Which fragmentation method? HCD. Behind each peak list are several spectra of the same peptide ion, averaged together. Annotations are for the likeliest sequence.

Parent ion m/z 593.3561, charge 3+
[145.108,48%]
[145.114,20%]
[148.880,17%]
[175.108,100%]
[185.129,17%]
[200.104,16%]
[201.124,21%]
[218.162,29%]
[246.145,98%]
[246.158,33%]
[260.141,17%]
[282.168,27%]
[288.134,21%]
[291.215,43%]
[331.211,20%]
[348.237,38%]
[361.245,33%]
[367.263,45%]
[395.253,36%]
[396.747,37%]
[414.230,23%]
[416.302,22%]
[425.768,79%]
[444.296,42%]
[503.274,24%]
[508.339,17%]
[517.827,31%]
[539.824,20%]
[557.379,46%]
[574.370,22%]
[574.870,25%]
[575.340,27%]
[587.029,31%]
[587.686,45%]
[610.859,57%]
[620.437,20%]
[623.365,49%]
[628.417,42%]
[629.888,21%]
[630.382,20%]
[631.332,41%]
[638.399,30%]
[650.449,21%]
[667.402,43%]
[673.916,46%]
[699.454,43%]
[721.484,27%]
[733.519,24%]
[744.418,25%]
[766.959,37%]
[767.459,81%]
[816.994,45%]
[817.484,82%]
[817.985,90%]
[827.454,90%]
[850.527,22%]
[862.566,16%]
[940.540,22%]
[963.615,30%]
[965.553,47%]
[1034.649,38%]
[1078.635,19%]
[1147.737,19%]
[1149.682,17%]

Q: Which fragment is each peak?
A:
- 291.22: y1 +K(+144.10)
- 348.24: y2 +G
- 620.44: y3 +K(+144.10)
- 733.52: y4 +L
- 367.26: y4^2
- 862.57: y5 +E
- 963.62: y6 +T
- 1034.65: y7 +A
- 517.83: y7^2
- 1147.74: y8 +L
- 574.37: y8^2
- 638.40: y9^2 +Q
- 673.92: y10^2 +A
- 766.96: y11^2 +W
- 246.16: b1 +(+144.10)-T
- 503.27: b3 +WA
- 631.33: b4 +Q
- 744.42: b5 +L
- 331.21: y2-NH3
- 629.89: y9-NH3^2
- 414.23: b2-H2O
- 218.16: a1
- 587.69: p-NH3^3
- 145.11: cleaved tag
- 574.87: y8^2 13C
- 630.38: y9-NH3^2 13C

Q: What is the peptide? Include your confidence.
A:
  (+144.10)-TWAQLATELK(+144.10)GK(+144.10) (firm, 99%)